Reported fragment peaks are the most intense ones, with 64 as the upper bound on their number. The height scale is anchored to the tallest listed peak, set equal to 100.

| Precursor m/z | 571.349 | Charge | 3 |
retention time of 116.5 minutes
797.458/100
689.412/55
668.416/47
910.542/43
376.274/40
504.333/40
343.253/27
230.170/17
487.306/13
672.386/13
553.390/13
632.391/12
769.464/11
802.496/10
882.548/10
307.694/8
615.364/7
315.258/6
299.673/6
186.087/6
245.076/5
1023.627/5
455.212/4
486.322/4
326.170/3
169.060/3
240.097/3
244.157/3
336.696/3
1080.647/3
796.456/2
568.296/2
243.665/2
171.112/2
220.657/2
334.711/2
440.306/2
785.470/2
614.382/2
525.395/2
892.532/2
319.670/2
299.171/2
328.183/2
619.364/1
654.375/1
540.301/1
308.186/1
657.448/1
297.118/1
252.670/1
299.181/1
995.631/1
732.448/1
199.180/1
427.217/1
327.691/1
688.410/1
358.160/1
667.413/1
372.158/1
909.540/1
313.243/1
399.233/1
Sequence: [TMT6plex]-LPLDELLGQQK[TMT6plex]
Certainty: 0.99
Modified residues: a TMT 6/10/11-plex tag on the N-terminus and a TMT 6/10/11-plex tag on K11
Theoretical neutral mass: 1711.0286 Da
Share of listed intensity explained: 91%
Organism: Drosophila melanogaster
Neutral mass: 1711.025 Da
Residues whose order the peaks leave open: none
Fragment assignments:
* 797.458 = b5
* 689.412 = y4
* 668.416 = b4
* 910.542 = b6
* 376.274 = y1
* 504.333 = y2
* 343.253 = b1
* 230.170 = tag ion
* 487.306 = y2-NH3
* 672.386 = y4-NH3
* 553.390 = b3
* 632.391 = y3
* 769.464 = a5
* 802.496 = y5
* 882.548 = a6
* 615.364 = y3-NH3
* 315.258 = a1
* 186.087 = GQ internal
* 245.076 = DE internal
* 1023.627 = b7
* 455.212 = PLDE internal
* 486.322 = y2-H2O
* 326.170 = PLD internal
* 244.157 = y2-NH3^2
* 336.696 = y4-NH3^2
* 1080.647 = b8
* 568.296 = PLDEL internal
* 171.112 = LG internal
* 440.306 = b2
* 785.470 = y5-NH3
* 614.382 = y3-H2O
* 525.395 = a3
* 892.532 = b6-H2O
* 299.171 = LGQ internal
* 308.186 = y3-NH3^2
* 252.670 = y2^2
* 995.631 = a7
* 358.160 = LDE internal

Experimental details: Material from Drosophila melanogaster was analysed. Peptides were produced with trypsin as the protease. These are HCD spectra acquired on Orbitrap Fusion.